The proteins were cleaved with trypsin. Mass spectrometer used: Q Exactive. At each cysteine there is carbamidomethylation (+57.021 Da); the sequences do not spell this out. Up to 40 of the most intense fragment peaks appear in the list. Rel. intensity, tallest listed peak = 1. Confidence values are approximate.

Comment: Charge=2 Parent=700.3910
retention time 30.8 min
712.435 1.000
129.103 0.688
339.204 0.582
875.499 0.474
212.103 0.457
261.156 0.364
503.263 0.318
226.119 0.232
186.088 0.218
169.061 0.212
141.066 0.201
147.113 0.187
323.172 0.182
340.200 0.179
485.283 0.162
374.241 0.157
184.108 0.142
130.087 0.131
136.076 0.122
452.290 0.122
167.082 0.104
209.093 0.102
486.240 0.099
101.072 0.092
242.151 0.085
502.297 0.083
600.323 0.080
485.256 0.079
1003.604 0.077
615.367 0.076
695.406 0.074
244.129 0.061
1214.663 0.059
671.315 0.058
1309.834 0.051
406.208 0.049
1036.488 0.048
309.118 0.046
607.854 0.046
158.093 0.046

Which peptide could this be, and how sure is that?
* ANPNKYPLQLNK (confidence 99%)

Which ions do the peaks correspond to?
147.113 y1 | 261.156 y2 | 374.241 y3 | 502.297 y4 | 712.435 y6 | 875.499 y7 | 1003.604 y8 | 607.854 y10++ | 186.088 b2 | 129.103 y1-H2O | 130.087 y1-NH3 | 244.129 y2-NH3 | 695.406 y6-NH3 | 169.061 b2-NH3 | 671.315 b6-NH3 | 158.093 a2 | 184.108 int NP-CO | 212.103 int NP | 242.151 int LQ | 339.204 int PLQ | 340.200 int PNK | 406.208 int NKY | 452.290 int PLQL | 503.263 int PNKY | 101.072 imm(Q) | 136.076 imm(Y)

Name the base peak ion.
The peak at m/z 712.435 belongs to y6, i.e. the last 6 residues (PLQLNK), charge 1+.

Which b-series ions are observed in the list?
b2.